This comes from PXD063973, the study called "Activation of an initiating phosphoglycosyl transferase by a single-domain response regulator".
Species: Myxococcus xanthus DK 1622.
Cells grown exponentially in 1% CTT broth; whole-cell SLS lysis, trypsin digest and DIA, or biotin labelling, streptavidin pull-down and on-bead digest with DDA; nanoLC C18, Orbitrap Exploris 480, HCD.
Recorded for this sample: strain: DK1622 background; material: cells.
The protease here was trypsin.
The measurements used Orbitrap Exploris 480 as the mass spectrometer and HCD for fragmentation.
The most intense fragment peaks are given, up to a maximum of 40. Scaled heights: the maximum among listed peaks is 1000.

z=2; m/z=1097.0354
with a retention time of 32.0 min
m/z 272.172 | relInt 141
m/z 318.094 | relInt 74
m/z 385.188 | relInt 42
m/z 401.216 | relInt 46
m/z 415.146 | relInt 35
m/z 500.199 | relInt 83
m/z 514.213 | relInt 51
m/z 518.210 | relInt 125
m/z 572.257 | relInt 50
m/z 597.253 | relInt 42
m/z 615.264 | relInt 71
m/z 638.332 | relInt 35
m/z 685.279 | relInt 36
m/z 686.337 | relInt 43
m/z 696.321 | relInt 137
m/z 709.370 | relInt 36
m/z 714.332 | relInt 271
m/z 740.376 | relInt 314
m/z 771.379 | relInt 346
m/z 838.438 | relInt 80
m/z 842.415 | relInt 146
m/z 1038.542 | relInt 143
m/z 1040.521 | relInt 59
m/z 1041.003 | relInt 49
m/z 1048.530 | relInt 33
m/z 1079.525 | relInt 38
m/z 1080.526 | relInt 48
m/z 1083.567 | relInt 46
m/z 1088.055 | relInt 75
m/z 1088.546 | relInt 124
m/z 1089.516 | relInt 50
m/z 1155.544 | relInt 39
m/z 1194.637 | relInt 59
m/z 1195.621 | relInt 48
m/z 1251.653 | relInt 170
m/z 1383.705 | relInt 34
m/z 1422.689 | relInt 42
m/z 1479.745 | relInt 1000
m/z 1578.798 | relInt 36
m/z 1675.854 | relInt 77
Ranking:
1. SISDDPVPMGVGPVAPSWEPR: 0.99
Mods: none | Calculated monoisotopic mass: 2192.0572 Da | Intensity explained: 82% | Cleavages seen: 10 of 20 | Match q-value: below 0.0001 | Protein: DUF2169 domain-containing protein (MXAN_2096, Q1DAJ9) | Protein positions: 193-213 | Protein's organism: Myxococcus xanthus | Observed mass: 2192.056 Da
Fragment annotation:
m/z 272.172 | relInt 141 | label y2
m/z 318.094 | relInt 74 | label internal SDD
m/z 385.188 | relInt 42 | label internal VPMG
m/z 401.216 | relInt 46 | label y3
m/z 415.146 | relInt 35 | label internal SDDP
m/z 500.199 | relInt 83 | label b5-H2O
m/z 514.213 | relInt 51 | label n/a
m/z 518.210 | relInt 125 | label b5
m/z 572.257 | relInt 50 | label n/a
m/z 597.253 | relInt 42 | label b6-H2O
m/z 615.264 | relInt 71 | label b6
m/z 638.332 | relInt 35 | label internal PVAPSW
m/z 685.279 | relInt 36 | label n/a
m/z 686.337 | relInt 43 | label a7
m/z 696.321 | relInt 137 | label b7-H2O
m/z 709.370 | relInt 36 | label n/a
m/z 714.332 | relInt 271 | label b7
m/z 740.376 | relInt 314 | label y14(2+)
m/z 771.379 | relInt 346 | label y6
m/z 838.438 | relInt 80 | label y16(2+)
m/z 842.415 | relInt 146 | label y7
m/z 1038.542 | relInt 143 | label y9
m/z 1040.521 | relInt 59 | label n/a
m/z 1041.003 | relInt 49 | label n/a
m/z 1048.530 | relInt 33 | label n/a
m/z 1079.525 | relInt 38 | label n/a
m/z 1080.526 | relInt 48 | label n/a
m/z 1083.567 | relInt 46 | label n/a
m/z 1088.055 | relInt 75 | label n/a
m/z 1088.546 | relInt 124 | label n/a
m/z 1089.516 | relInt 50 | label n/a
m/z 1155.544 | relInt 39 | label b12
m/z 1194.637 | relInt 59 | label y11
m/z 1195.621 | relInt 48 | label n/a
m/z 1251.653 | relInt 170 | label y12
m/z 1383.705 | relInt 34 | label n/a
m/z 1422.689 | relInt 42 | label b15
m/z 1479.745 | relInt 1000 | label y14
m/z 1578.798 | relInt 36 | label y15
m/z 1675.854 | relInt 77 | label y16